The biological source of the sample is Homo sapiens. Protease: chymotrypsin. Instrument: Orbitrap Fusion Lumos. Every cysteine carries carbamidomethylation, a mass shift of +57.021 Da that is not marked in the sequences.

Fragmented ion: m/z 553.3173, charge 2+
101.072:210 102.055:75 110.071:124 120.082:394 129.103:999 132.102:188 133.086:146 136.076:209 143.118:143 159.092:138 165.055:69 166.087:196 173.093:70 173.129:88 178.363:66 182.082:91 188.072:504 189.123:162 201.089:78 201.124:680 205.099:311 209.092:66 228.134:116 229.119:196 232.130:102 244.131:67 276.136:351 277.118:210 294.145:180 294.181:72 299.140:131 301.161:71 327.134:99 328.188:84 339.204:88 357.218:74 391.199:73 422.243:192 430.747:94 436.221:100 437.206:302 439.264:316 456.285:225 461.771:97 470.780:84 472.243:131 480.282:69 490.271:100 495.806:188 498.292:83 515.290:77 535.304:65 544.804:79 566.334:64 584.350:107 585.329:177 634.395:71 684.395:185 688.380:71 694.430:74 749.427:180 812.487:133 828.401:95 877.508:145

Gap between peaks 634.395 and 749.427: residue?
The gap amounts to 115.032; the matching residue is aspartate (D) at residue mass 115.027.

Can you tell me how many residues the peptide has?
9 amino acid residues.

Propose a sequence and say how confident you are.
DIKDLVKQF
Confidence: 0.99

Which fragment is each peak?
ion	m/z
immonium Q	101.072
immonium F	120.082
y1+	166.087
a2+	201.124
b2+	229.119
y2-H2O+	276.136
y2-NH3+	277.118
y2+	294.145
int(DLV)	328.188
b3-H2O+	339.204
b3+	357.218
y3+	422.243
y7-NH3++	430.747
y7++	439.264
int(KDLV)	456.285
b8-H2O++	461.771
b8++	470.780
b4+	472.243
y8++	495.806
prec-NH3++	544.804
b5+	585.329
y5+	634.395
b6+	684.395
y6+	749.427
b7+	812.487
y7+	877.508

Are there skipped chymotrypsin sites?
Missed sites: 1, after L5.

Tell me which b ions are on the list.
b2, b3, b4, b5, b6, b7 and b8.

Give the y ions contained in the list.
y1, y2, y3, y5, y6, y7 and y8.